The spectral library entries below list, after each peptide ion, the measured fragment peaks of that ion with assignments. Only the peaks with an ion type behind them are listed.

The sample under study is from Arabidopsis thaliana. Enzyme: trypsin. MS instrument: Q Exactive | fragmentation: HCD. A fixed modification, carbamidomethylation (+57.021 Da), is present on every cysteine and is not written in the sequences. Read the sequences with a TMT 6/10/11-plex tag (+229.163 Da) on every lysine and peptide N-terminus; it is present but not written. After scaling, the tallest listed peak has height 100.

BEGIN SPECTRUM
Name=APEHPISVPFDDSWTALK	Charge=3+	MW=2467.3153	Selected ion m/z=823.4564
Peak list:
mz 110.073 abund 32 (immonium H)
mz 159.094 abund 10 (immonium W)
mz 183.151 abund 22 (PI-28 internal)
mz 211.146 abund 8 (PI internal)
mz 217.136 abund 14 (PF-28 internal)
mz 230.173 abund 25 (intact tag)
mz 245.131 abund 7 (PF internal)
mz 280.168 abund 23 (PIS-18 internal)
mz 298.180 abund 14 (PIS internal)
mz 301.211 abund 17 (b1)
mz 332.688 abund 70 (b4(2+))
mz 360.159 abund 12 (PFD internal)
mz 376.280 abund 43 (y1)
mz 381.216 abund 18 (b5(2+))
mz 437.758 abund 19 (b6(2+))
mz 472.269 abund 66 (b7-18(2+))
mz 475.187 abund 13 (PFDD internal)
mz 481.276 abund 19 (b7(2+))
mz 489.365 abund 27 (y2)
mz 521.805 abund 11 (b8-18(2+))
mz 527.308 abund 43 (b3)
mz 560.403 abund 31 (y3)
mz 562.222 abund 8 (PFDDS internal)
mz 636.373 abund 27 (a4)
mz 661.453 abund 46 (y4)
mz 664.370 abund 100 (b4)
mz 847.534 abund 17 (y5)
mz 874.512 abund 9 (b6)
mz 934.566 abund 17 (y6)
mz 943.530 abund 13 (b7-18)
mz 961.544 abund 11 (b7)
mz 1042.598 abund 7 (b8-18)
mz 1049.596 abund 8 (y7)
mz 1164.622 abund 6 (y8)
mz 1408.753 abund 25 (y10)
END SPECTRUM
P(correct): 0.99

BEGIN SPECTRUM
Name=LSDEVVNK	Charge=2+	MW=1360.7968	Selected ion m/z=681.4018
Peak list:
mz 230.169 abund 100 (intact tag)
mz 315.257 abund 13 (a1)
mz 343.255 abund 9 (b1)
mz 376.274 abund 28 (y1)
mz 490.315 abund 17 (y2)
mz 517.317 abund 7 (a3)
mz 545.310 abund 16 (b3)
mz 589.392 abund 8 (y3)
mz 674.358 abund 20 (b4)
mz 773.427 abund 9 (b5)
mz 817.485 abund 10 (y5)
mz 1019.577 abund 7 (y7)
END SPECTRUM
P(correct): 0.99